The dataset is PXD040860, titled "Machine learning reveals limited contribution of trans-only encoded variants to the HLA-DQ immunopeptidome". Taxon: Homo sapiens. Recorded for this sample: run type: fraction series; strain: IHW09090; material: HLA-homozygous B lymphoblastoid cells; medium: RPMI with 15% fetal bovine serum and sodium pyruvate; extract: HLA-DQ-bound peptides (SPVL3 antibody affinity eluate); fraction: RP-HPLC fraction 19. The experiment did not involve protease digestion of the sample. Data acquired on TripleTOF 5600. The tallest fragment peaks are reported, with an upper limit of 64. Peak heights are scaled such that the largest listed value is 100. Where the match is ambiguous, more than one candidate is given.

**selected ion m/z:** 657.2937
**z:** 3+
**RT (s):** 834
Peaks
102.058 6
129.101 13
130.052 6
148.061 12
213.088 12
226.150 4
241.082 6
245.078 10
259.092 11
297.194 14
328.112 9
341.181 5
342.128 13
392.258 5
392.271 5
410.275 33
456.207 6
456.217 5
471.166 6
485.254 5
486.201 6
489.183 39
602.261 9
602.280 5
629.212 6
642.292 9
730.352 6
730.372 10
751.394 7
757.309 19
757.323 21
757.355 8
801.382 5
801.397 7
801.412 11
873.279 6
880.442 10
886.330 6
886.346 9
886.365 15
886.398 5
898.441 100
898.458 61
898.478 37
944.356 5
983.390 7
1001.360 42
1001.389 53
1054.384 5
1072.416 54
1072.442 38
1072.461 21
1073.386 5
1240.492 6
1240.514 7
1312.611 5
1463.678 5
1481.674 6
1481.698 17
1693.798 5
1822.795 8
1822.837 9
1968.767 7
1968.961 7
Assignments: 148.061 y1, 489.183 y4, 602.261 y5, 730.352 y6, 801.397 y7, 898.458 y8, 485.254 y9^2+, 341.181 b3, 456.207 b4, 642.292 b5, 757.309 b6, 886.365 b7, 1001.389 b8, 1072.416 b9, 1240.514 b11, 1481.698 b13, 1693.798 b15, 1822.795 b16, 130.052 y1-H2O, 259.092 y2-H2O, 471.166 y4-H2O, 880.442 y8-H2O, 983.390 b8-H2O, 1463.678 b13-H2O, 213.088 PD internal, 245.078 DE internal, 297.194 PAK internal, 328.112 PDD internal, 342.128 PDE internal, 410.275 PAKI internal
Possible sequences:
1. KPDDWDEDAPAKIPDEE - 0.99
Modifications: none; Molecular formula: C85H124N20O34; Calculated monoisotopic mass: 1968.8589 Da; Precursor mass error: +0.2 ppm; Intensity explained: 52%; Observed mass: 1968.859 Da